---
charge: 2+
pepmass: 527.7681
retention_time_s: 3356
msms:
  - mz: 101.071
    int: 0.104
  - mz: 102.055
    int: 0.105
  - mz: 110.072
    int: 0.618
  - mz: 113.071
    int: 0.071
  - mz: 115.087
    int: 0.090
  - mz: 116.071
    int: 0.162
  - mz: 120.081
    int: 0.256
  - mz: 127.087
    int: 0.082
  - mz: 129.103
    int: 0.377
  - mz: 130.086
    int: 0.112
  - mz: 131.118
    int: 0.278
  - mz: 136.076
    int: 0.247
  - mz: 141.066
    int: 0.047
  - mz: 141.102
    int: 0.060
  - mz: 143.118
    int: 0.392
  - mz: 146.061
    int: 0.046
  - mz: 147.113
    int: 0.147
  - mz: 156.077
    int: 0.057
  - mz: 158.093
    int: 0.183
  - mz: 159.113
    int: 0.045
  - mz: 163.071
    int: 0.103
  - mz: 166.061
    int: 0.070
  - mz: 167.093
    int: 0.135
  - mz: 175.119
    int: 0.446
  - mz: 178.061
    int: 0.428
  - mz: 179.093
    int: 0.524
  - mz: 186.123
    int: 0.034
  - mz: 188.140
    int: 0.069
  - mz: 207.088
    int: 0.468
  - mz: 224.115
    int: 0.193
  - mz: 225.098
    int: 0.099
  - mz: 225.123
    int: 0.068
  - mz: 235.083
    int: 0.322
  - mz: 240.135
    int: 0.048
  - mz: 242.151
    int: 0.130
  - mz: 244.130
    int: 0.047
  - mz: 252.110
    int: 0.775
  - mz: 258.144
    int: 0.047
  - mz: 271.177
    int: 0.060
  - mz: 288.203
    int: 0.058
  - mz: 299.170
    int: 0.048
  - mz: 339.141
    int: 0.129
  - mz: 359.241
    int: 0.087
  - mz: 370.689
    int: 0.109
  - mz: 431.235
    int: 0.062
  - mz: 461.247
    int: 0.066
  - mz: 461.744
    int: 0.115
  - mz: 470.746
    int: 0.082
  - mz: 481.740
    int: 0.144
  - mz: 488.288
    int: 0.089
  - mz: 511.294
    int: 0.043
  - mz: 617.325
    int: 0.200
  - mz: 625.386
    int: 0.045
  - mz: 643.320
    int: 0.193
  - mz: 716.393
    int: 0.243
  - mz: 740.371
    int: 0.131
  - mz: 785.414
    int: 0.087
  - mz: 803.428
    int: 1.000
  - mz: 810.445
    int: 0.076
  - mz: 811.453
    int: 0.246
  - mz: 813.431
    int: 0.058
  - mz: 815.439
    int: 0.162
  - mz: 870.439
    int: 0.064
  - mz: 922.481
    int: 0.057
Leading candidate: (cam)-GHSVEEALR (confidence 55%); alternatively GH(cam)SVEEALR (confidence 20%); alternatively another sequence or form (confidence 25%)
Fragment matches (first sequence):
803.43: y7
252.11: b2
110.07: imm(H)
175.12: y1
716.39: y6
617.33: y5
224.12: a2
158.09: y1-NH3
339.14: b3
461.74: y8-H2O++
102.06: imm(E)
488.29: y4
785.41: y7-H2O
359.24: y3
470.75: y8++
271.18: y2-NH3
288.20: y2
922.48: y8-H2O

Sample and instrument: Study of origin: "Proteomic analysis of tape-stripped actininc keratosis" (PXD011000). Organism of origin: Homo sapiens. The study evaluates tape stripping of the stratum corneum as a non-invasive way to profile the skin proteome in actinic keratosis. Tape strips from lesional and normal skin of five patients were analysed by label-free LC-MS/MS, each in two technical replicate injections. Sample details: material: skin stratum corneum (tape strip); clinical group: actinic keratosis lesion. Digestion of the proteins employed trypsin. MS/MS on Q Exactive, fragmentation by HCD.